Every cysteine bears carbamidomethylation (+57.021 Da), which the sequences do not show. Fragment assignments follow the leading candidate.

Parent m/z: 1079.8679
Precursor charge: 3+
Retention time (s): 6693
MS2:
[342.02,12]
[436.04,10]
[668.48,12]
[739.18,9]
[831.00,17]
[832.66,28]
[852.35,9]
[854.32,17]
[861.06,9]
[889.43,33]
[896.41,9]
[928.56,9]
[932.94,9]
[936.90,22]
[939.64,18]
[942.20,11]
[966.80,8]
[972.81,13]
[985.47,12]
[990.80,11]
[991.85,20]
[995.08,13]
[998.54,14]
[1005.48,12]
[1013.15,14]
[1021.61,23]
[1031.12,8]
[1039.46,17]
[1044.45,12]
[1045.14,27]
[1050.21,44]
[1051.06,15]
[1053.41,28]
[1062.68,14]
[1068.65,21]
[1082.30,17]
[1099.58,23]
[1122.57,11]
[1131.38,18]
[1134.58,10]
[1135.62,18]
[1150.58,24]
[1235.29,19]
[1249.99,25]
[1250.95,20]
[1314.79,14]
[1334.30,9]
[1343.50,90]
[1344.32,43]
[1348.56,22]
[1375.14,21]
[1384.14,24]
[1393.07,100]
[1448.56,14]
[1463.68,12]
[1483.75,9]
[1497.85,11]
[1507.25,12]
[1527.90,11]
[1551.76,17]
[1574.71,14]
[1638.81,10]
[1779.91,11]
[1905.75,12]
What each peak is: 1005.48 (y10), 1134.58 (y11), 1348.56 (y13), 1574.71 (y15), 1021.61 (y19(2+)), 1050.21 (y20(2+)), 1099.58 (y21(2+)), 1314.79 (y25(2+)), 1343.50 (y26(2+)), 1393.07 (y27(2+)), 939.64 (b9), 832.66 (b16(2+)), 889.43 (b17(2+)), 995.08 (b19(2+)), 1375.14 (b27(2+)), 1334.30 (y26-H2O(2+))
Rank 1: ILVQVGEEATVGDAVCLIVDEASGVNSDEVK + a sodium ion in place of a proton (+21.982 Da) (site open)
Probability correct: 40%

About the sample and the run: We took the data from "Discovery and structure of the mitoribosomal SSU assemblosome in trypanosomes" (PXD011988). Taxonomy: Trypanosoma brucei brucei TREU927. Recorded for this sample: strain: TREU927; material: affinity-purified mitoribosomal small subunit assembly intermediate. Cleaved with trypsin. Instrument of acquisition: LTQ Orbitrap Elite. Expect fragment mass errors of up to 0.5 m/z.